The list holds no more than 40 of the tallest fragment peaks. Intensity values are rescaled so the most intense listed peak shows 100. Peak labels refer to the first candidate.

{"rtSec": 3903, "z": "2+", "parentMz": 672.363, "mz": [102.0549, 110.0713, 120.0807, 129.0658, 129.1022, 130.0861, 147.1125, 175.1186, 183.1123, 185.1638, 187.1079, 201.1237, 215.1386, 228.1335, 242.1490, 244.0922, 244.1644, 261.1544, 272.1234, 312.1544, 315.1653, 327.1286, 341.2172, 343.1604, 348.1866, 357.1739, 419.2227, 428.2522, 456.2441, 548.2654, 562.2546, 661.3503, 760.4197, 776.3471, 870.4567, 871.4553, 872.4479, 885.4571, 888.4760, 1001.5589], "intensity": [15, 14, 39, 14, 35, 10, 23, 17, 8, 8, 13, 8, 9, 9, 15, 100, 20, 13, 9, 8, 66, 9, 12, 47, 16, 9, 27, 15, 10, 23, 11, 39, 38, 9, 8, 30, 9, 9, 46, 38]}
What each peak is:
* 102.0549 = imm(E)
* 129.0658 = b2
* 129.1022 = y1-H2O
* 130.0861 = y1-NH3
* 147.1125 = y1
* 228.1335 = internal QV
* 242.1490 = internal IQ
* 244.0922 = b3
* 261.1544 = y2
* 272.1234 = internal GDV
* 315.1653 = a4
* 341.2172 = internal VIQ
* 343.1604 = b4
* 348.1866 = y3
* 419.2227 = y4
* 428.2522 = a5
* 456.2441 = b5
* 548.2654 = y5
* 661.3503 = y6
* 760.4197 = y7
* 871.4553 = y8-NH3
* 888.4760 = y8
* 1001.5589 = y9
First choice: AGDVIQVLEASNK (99%)
Explained intensity: 76%; Bonds covered: 11 of 12; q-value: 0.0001; Protein: Spermatogenesis-associated protein 13 (SPATA13, Q96N96); Residues: 170-182; Taxon: Homo sapiens; Neutral mass: 1342.711 Da

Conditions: The sample was prepared from Homo sapiens. The sample: strain: VCaP; material: prostate cancer cell line. Cleaved with trypsin. Mass spectrometer Q Exactive Plus, fragmentation HCD.